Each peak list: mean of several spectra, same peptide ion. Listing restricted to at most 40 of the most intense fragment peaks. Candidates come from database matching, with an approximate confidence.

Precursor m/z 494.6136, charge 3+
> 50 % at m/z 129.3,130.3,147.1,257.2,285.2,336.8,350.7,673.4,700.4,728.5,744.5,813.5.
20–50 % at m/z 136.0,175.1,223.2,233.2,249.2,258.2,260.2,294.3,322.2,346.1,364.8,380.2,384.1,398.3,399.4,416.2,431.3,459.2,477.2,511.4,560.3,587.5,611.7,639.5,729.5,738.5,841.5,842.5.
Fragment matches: 147.1: y1+, 294.3: y2+, 431.3: y3+, 560.3: y4+, 673.4: y5+, 744.5: y6+, 249.2: y6+++, 611.7: y10++, 398.3: b3+, 511.4: b4+, 639.5: b5+, 738.5: b6+, 380.2: b3-H2O+, 233.2: a2+
Sequence: LFHLQVALEHFK, probability 99%
Modified residues: none
Chemical formula: C72H108N18O16
Calculated mass: 1480.8191 Da
Matched intensity: 33%

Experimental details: Organism of origin: Zea mays. Fragmentation was done with HCD. MS2 resolution: low (0.5 m/z tolerance).